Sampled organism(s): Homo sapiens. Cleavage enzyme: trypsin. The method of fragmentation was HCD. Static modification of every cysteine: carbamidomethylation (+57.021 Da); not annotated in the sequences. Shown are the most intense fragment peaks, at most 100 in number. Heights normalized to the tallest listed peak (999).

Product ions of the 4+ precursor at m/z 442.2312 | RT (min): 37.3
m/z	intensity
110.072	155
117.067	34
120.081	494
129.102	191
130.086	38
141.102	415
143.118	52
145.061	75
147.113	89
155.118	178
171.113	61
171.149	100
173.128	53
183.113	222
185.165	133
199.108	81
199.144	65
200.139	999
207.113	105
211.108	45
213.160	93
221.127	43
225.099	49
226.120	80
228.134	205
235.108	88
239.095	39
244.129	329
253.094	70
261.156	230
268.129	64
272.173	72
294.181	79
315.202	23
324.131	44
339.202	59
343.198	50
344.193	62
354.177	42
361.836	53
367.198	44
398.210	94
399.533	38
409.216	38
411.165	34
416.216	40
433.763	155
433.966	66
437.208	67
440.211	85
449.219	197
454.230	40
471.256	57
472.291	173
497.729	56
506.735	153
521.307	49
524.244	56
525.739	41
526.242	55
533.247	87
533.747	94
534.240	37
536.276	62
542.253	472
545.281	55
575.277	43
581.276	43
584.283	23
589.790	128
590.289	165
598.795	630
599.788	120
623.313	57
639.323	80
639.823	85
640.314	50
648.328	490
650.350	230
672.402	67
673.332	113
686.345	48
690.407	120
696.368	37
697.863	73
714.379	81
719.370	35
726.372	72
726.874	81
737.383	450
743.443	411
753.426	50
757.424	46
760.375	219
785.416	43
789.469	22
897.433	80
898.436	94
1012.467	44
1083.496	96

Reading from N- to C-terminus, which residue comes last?
K (lysine).

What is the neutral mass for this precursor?
The neutral mass is 1764.896 Da, from (m/z − 1.00728) × 4.

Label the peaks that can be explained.
m/z 110.072: immonium H
m/z 117.067: int(SG-CO)
m/z 120.081: immonium F
m/z 129.102: y1-H2O
m/z 130.086: y1-NH3
m/z 145.061: int(SG)
m/z 147.113: y1
m/z 171.149: int(VV-CO)
m/z 185.165: int(VL-CO)
m/z 199.144: int(VV)
m/z 200.139: a2
m/z 211.108: b2-NH3
m/z 213.160: int(VL)
m/z 225.099: int(HS)
m/z 228.134: b2
m/z 244.129: y2-NH3
m/z 253.094: int(DH)
m/z 261.156: y2
m/z 324.131: int(ADH)
m/z 343.198: int(SGVV)
m/z 354.177: b4-H2O
m/z 361.836: y10^3
m/z 398.210: y3
m/z 399.533: y11^3
m/z 411.165: int(ADHS)
m/z 440.211: y8-H2O^2
m/z 449.219: y8^2
m/z 454.230: b5-NH3
m/z 471.256: b5
m/z 497.729: y9-H2O^2
m/z 506.735: y9^2
m/z 533.247: y10-H2O^2
m/z 533.747: y10-H2O^2 M+1
m/z 542.253: y10^2
m/z 545.281: y4
m/z 589.790: y11-H2O^2
m/z 590.289: y11-H2O^2 M+1
m/z 598.795: y11^2
m/z 639.323: y12-H2O^2
m/z 639.823: y12-NH3^2
m/z 648.328: y12^2
m/z 697.863: y13^2
m/z 726.372: y14^2
m/z 726.874: y14^2 M+1
m/z 760.375: y7
m/z 897.433: y8
m/z 1012.467: y9
m/z 1083.496: y10

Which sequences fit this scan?
* NISGVVLADHSGAFHNK [confident, 99%]

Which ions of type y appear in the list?
y1, y2, y3, y4, y7, y8, y9, y10, y11, y12, y13 and y14.

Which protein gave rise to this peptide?
Nicastrin (NCSTN, Q92542), residues 435 to 451.